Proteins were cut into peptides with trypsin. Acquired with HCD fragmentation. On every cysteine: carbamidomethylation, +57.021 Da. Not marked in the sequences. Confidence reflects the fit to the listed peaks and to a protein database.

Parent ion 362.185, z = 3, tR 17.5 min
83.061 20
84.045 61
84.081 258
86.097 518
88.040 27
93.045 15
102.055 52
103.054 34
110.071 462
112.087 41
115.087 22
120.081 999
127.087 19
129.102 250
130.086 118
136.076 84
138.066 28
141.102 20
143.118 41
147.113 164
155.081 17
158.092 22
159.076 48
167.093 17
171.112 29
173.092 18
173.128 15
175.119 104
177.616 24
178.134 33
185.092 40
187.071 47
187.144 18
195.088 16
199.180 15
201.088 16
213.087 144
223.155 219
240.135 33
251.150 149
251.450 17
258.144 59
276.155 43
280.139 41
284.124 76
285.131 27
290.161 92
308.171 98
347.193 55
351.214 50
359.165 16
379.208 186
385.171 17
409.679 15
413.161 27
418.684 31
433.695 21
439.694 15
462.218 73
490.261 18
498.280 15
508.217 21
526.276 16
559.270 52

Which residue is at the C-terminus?
K = lysine.

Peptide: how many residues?
Its length is 10 residues.

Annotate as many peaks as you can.
147.11 [y(1)], 276.16 [y(2)], 347.19 [y(3)], 462.22 [y(4)], 559.27 [y(5)], 280.14 [y(5)++], 251.15 [b(2)], 308.17 [b(3)], 379.21 [b(4)], 526.28 [b(5)], 129.10 [y(1)-H2O], 130.09 [y(1)-NH3], 258.14 [y(2)-H2O], 290.16 [b(3)-H2O], 223.16 [a(2)], 351.21 [a(4)], 498.28 [a(5)], 143.12 [IG-CO internal], 159.08 [DA-CO internal], 171.11 [IG internal], 173.09 [AE-CO internal], 185.09 [PD-CO internal], 187.07 [DA internal], 201.09 [AE internal], 213.09 [PD internal], 284.12 [PDA internal], 84.05 [Imm-E-H2O], 84.08 [Imm-K-NH3], 86.10 [Imm-L/I], 88.04 [Imm-D], 102.06 [Imm-E], 110.07 [Imm-H], 120.08 [Imm-F]

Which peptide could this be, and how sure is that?
HIGAFPDAEK
Posterior probability: 99%
Other candidates: none found